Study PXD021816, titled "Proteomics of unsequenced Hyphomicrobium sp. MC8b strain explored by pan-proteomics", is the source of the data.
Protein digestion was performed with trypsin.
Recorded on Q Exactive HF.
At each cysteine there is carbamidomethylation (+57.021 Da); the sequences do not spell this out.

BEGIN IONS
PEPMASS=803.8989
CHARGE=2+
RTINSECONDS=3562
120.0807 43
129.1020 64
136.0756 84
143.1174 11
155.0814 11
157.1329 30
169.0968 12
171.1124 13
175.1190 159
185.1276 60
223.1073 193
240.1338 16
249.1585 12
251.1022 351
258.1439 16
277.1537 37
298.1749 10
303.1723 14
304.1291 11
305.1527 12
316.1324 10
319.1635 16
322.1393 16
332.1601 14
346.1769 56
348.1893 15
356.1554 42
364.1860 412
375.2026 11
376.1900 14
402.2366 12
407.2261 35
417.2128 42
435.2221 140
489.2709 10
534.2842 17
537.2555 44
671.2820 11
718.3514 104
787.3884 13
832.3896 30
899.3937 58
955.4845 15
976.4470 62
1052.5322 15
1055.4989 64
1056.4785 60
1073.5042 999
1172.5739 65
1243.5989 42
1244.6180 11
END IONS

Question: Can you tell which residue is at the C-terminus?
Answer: Arginine [R].

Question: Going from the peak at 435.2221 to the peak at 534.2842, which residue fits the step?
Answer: The match is valine (V): gap 99.0621, residue mass 99.0684.

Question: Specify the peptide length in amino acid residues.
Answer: Residues: 15.

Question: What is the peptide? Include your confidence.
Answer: SYLAVPGSNPSMIDR [near certain]

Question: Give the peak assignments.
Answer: 136.0756 [Y immonium], 143.1174 [int AV-CO], 155.0814 [int PG], 157.1329 [int LA-CO], 171.1124 [int AV], 175.1190 [y_1], 185.1276 [int LA], 223.1073 [a_2], 249.1585 [int YL-CO], 251.1022 [b_2], 277.1537 [int YL], 316.1324 [int PSM], 332.1601 [int SMI], 346.1769 [b_3-H2O], 348.1893 [int YLA], 356.1554 [int PGSN], 364.1860 [b_3], 407.2261 [a_4], 417.2128 [b_4-H2O], 435.2221 [b_4], 534.2842 [b_5], 537.2555 [y_10^2], 718.3514 [y_6], 832.3896 [y_7], 976.4470 [y_9], 1055.4989 [b_11-H2O], 1056.4785 [y_10-NH3], 1073.5042 [y_10], 1172.5739 [y_11], 1243.5989 [y_12]

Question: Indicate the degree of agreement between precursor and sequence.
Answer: theoretical_mz=803.8983; error=+0.7 ppm.